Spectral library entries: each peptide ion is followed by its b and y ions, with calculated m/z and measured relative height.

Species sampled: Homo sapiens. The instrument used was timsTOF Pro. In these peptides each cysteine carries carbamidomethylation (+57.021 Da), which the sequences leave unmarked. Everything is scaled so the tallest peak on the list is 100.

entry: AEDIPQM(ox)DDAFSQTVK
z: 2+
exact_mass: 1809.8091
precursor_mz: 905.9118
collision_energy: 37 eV
data:
  - mz: 316.1139
    intensity: 64.7
    ion: "b3"
  - mz: 429.1980
    intensity: 87.6
    ion: "b4"
  - mz: 709.3879
    intensity: 72.4
    ion: "y6"
  - mz: 895.4520
    intensity: 73.3
    ion: "y8"
  - mz: 1010.4789
    intensity: 100.0
    ion: "y9"

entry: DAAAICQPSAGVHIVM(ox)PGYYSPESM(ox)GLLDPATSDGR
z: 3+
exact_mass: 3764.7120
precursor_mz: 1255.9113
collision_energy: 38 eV
data:
  - mz: 602.2603
    intensity: 37.9
    ion: "b6"
  - mz: 703.3369
    intensity: 65.3
    ion: "y7"
  - mz: 818.3639
    intensity: 41.1
    ion: "y8"
  - mz: 1248.5889
    intensity: 100.0
    ion: "y12"
  - mz: 1335.6208
    intensity: 47.4
    ion: "y13"

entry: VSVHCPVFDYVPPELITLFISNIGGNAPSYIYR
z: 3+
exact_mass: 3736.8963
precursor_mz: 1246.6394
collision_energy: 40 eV
data:
  - mz: 338.1823
    intensity: 81.4
    ion: "y2"
  - mz: 451.2664
    intensity: 61.3
    ion: "y3"
  - mz: 701.3617
    intensity: 77.4
    ion: "y5"
  - mz: 762.8939
    intensity: 41.1
    ion: "y14^2"
  - mz: 779.3869
    intensity: 30.6
    ion: "b7"
  - mz: 798.4145
    intensity: 18.5
    ion: "y6"
  - mz: 869.4516
    intensity: 26.6
    ion: "y7"
  - mz: 870.4267
    intensity: 100.0
    ion: "b15^2"
  - mz: 983.4945
    intensity: 7.3
    ion: "y8"
  - mz: 1034.0347
    intensity: 62.1
    ion: "b18^2"
  - mz: 1040.5160
    intensity: 19.4
    ion: "y9"
  - mz: 1041.4822
    intensity: 70.2
    ion: "b9"
  - mz: 1097.5375
    intensity: 54.8
    ion: "y10"
  - mz: 1204.5455
    intensity: 28.2
    ion: "b10"
  - mz: 1210.6215
    intensity: 37.1
    ion: "y11"
  - mz: 1303.6140
    intensity: 35.5
    ion: "b11"
  - mz: 1435.2333
    intensity: 81.4
    ion: "b26^2"
  - mz: 1644.3259
    intensity: 41.1
    ion: "b30^2"

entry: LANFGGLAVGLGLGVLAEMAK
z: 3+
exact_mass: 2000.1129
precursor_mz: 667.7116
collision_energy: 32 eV
data:
  - mz: 446.2398
    intensity: 38.0
    ion: "b4"
  - mz: 549.2701
    intensity: 51.9
    ion: "y5"
  - mz: 560.2827
    intensity: 59.7
    ion: "b6"
  - mz: 662.3542
    intensity: 31.0
    ion: "y6"
  - mz: 673.3668
    intensity: 41.9
    ion: "b7"
  - mz: 744.4039
    intensity: 100.0
    ion: "b8"
  - mz: 761.4226
    intensity: 63.6
    ion: "y7"
  - mz: 818.4440
    intensity: 14.0
    ion: "y8"
  - mz: 900.4938
    intensity: 14.7
    ion: "b10"
  - mz: 931.5281
    intensity: 74.4
    ion: "y9"
  - mz: 988.5496
    intensity: 30.2
    ion: "y10"
  - mz: 1013.5778
    intensity: 63.6
    ion: "b11"
  - mz: 1101.6337
    intensity: 45.0
    ion: "y11"
  - mz: 1158.6552
    intensity: 33.3
    ion: "y12"

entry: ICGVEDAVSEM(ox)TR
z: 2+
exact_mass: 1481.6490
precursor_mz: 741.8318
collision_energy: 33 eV
data:
  - mz: 274.1220
    intensity: 96.0
    ion: "b2"
  - mz: 331.1435
    intensity: 100.0
    ion: "b3"
  - mz: 552.2446
    intensity: 62.0
    ion: "y4"
  - mz: 639.2767
    intensity: 100.0
    ion: "y5"
  - mz: 738.3451
    intensity: 75.0
    ion: "y6"
  - mz: 809.3822
    intensity: 73.0
    ion: "y7"
  - mz: 844.3869
    intensity: 66.0
    ion: "b8"
  - mz: 924.4091
    intensity: 48.0
    ion: "y8"
  - mz: 931.4189
    intensity: 45.0
    ion: "b9"
  - mz: 1053.4517
    intensity: 88.0
    ion: "y9"
  - mz: 1209.5416
    intensity: 59.0
    ion: "y11"

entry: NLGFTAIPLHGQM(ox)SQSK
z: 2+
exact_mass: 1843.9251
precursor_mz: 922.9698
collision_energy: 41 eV
data:
  - mz: 228.1343
    intensity: 100.0
    ion: "b2"
  - mz: 234.1448
    intensity: 88.2
    ion: "y2"
  - mz: 604.3090
    intensity: 87.3
    ion: "b6"
  - mz: 717.3930
    intensity: 35.3
    ion: "b7"
  - mz: 1128.5466
    intensity: 35.3
    ion: "y10"

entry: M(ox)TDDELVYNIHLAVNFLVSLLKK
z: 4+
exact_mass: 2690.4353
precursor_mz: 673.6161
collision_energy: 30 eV
data:
  - mz: 249.0904
    intensity: 23.6
    ion: "b2"
  - mz: 275.2078
    intensity: 17.2
    ion: "y2"
  - mz: 294.7076
    intensity: 36.7
    ion: "y5^2"
  - mz: 344.2418
    intensity: 17.7
    ion: "y6^2"
  - mz: 364.1173
    intensity: 19.9
    ion: "b3"
  - mz: 388.2918
    intensity: 15.3
    ion: "y3"
  - mz: 400.7838
    intensity: 24.0
    ion: "y7^2"
  - mz: 474.3181
    intensity: 28.8
    ion: "y8^2"
  - mz: 479.1443
    intensity: 14.0
    ion: "b4"
  - mz: 501.3759
    intensity: 16.8
    ion: "y4"
  - mz: 531.3395
    intensity: 27.7
    ion: "y9^2"
  - mz: 580.8737
    intensity: 22.5
    ion: "y10^2"
  - mz: 588.4079
    intensity: 53.1
    ion: "y5"
  - mz: 608.1868
    intensity: 31.0
    ion: "b5"
  - mz: 616.3923
    intensity: 27.5
    ion: "y11^2"
  - mz: 672.9343
    intensity: 21.2
    ion: "y12^2"
  - mz: 674.2979
    intensity: 22.1
    ion: "b11^2"
  - mz: 687.4763
    intensity: 100.0
    ion: "y6"
  - mz: 721.2709
    intensity: 20.7
    ion: "b6"
  - mz: 730.8400
    intensity: 18.8
    ion: "b12^2"
  - mz: 741.4637
    intensity: 36.0
    ion: "y13^2"
  - mz: 766.3585
    intensity: 27.3
    ion: "b13^2"
  - mz: 800.5604
    intensity: 24.0
    ion: "y7"
  - mz: 815.8927
    intensity: 27.5
    ion: "b14^2"
  - mz: 820.3393
    intensity: 24.0
    ion: "b7"
  - mz: 855.0273
    intensity: 7.2
    ion: "y15^2"
  - mz: 872.9142
    intensity: 12.2
    ion: "b15^2"
  - mz: 936.5589
    intensity: 39.1
    ion: "y16^2"
  - mz: 946.4484
    intensity: 19.0
    ion: "b16^2"
  - mz: 947.6288
    intensity: 20.3
    ion: "y8"
  - mz: 983.4026
    intensity: 17.7
    ion: "b8"
  - mz: 986.0931
    intensity: 25.3
    ion: "y17^2"
  - mz: 1042.6351
    intensity: 18.8
    ion: "y18^2"
  - mz: 1061.6718
    intensity: 13.3
    ion: "y9"
  - mz: 1097.4456
    intensity: 12.2
    ion: "b9"
  - mz: 1107.1565
    intensity: 18.8
    ion: "y19^2"
  - mz: 1160.7401
    intensity: 7.2
    ion: "y10"
  - mz: 1164.6699
    intensity: 13.1
    ion: "y20^2"
  - mz: 1222.1833
    intensity: 23.8
    ion: "y21^2"

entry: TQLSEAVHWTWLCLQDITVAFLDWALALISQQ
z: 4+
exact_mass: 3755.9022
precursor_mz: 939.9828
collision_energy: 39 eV
data:
  - mz: 275.1350
    intensity: 44.3
    ion: "y2"
  - mz: 343.1976
    intensity: 74.3
    ion: "b3"
  - mz: 362.1670
    intensity: 53.3
    ion: "y3"
  - mz: 475.2511
    intensity: 64.6
    ion: "y4"
  - mz: 559.2722
    intensity: 37.1
    ion: "b5"
  - mz: 630.3093
    intensity: 34.1
    ion: "b6"
  - mz: 772.4564
    intensity: 27.5
    ion: "y7"
  - mz: 806.8824
    intensity: 78.5
    ion: "b13^2"
  - mz: 863.4245
    intensity: 22.8
    ion: "b14^2"
  - mz: 984.9673
    intensity: 6.6
    ion: "b16^2"
  - mz: 1092.0331
    intensity: 100.0
    ion: "b18^2"
  - mz: 1144.5997
    intensity: 50.9
    ion: "y10"
  - mz: 1177.0859
    intensity: 59.3
    ion: "b20^2"

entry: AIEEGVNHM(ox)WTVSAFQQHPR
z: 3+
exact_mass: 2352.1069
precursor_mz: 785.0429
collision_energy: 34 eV
data:
  - mz: 272.1717
    intensity: 57.3
    ion: "y2"
  - mz: 314.1711
    intensity: 34.4
    ion: "b3"
  - mz: 409.2306
    intensity: 26.0
    ion: "y3"
  - mz: 443.2137
    intensity: 33.3
    ion: "b4"
  - mz: 485.7463
    intensity: 100.0
    ion: "y8^2"
  - mz: 535.2805
    intensity: 83.8
    ion: "y9^2"
  - mz: 537.2892
    intensity: 68.8
    ion: "y4"
  - mz: 585.8044
    intensity: 49.5
    ion: "y10^2"
  - mz: 599.3035
    intensity: 40.1
    ion: "b6"
  - mz: 642.7875
    intensity: 24.5
    ion: "b11^2"
  - mz: 665.3478
    intensity: 60.9
    ion: "y5"
  - mz: 678.8440
    intensity: 82.3
    ion: "y11^2"
  - mz: 713.3464
    intensity: 83.3
    ion: "b7"
  - mz: 812.4162
    intensity: 43.8
    ion: "y6"
  - mz: 820.8912
    intensity: 26.6
    ion: "y13^2"
  - mz: 850.4053
    intensity: 22.4
    ion: "b8"
  - mz: 883.4533
    intensity: 50.5
    ion: "y7"
  - mz: 908.9198
    intensity: 7.3
    ion: "b16^2"
  - mz: 955.9576
    intensity: 5.7
    ion: "y16^2"
  - mz: 970.4854
    intensity: 21.4
    ion: "y8"
  - mz: 1020.4789
    intensity: 43.2
    ion: "y17^2"
  - mz: 1041.4785
    intensity: 13.5
    ion: "b18^2"
  - mz: 1069.5537
    intensity: 48.4
    ion: "y9"
  - mz: 1085.0001
    intensity: 38.5
    ion: "y18^2"
  - mz: 1284.5677
    intensity: 30.7
    ion: "b11"
  - mz: 1470.6682
    intensity: 38.0
    ion: "b13"